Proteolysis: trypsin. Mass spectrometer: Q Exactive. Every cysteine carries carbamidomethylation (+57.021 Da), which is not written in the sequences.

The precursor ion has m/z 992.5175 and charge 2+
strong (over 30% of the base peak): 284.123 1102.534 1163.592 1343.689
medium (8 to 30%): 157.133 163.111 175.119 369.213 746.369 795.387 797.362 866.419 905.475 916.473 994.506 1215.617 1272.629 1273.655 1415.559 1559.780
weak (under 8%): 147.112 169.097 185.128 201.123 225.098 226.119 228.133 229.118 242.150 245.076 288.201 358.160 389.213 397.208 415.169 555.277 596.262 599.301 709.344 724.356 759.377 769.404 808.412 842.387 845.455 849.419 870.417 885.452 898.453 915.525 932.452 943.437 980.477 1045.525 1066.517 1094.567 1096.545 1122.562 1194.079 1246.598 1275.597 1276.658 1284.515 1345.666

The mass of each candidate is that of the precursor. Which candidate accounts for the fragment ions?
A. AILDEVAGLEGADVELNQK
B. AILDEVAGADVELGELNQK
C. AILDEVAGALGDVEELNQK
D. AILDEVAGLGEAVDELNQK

D, sequence AILDEVAGLGEAVDELNQK.

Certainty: firm
Annotation: 147.11 y1, 157.13 a2, 185.13 b2, 228.13 internal VAG, 242.15 internal AGL, 358.16 internal LDE, 389.21 y3, 599.30 y11-H2O^2+, 746.37 y6, 769.40 b8, 898.45 y8-H2O, 916.47 y8, 1045.53 y9, 1102.53 y10, 1215.62 y11, 1272.63 y12, 1343.69 y13